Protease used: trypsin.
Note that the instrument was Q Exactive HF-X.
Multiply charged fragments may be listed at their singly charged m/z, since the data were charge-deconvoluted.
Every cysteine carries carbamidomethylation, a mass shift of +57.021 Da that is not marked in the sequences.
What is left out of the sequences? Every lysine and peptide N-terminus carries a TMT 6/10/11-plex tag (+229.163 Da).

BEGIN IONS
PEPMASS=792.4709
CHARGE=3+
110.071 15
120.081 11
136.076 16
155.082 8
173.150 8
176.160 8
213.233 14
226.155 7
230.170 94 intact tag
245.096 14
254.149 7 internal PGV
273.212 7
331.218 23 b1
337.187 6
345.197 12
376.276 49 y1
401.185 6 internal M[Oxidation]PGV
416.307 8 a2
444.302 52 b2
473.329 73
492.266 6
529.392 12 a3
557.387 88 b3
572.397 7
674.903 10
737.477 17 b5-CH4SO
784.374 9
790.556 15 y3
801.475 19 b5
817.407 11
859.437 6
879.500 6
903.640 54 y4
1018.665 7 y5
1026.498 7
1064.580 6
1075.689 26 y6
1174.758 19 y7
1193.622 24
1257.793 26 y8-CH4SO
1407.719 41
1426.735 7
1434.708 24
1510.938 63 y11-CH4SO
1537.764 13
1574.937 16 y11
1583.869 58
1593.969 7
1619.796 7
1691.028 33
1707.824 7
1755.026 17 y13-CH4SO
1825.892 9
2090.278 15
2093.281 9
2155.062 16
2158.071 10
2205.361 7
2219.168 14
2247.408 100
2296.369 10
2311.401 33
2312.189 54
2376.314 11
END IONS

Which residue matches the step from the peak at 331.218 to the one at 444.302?
The spacing comes out at 113.084. That corresponds to leucine or isoleucine (L/I), residue mass 113.084.

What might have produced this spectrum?
TLLPM[Oxidation]PGVM[Oxidation]VGDIGKK (98%)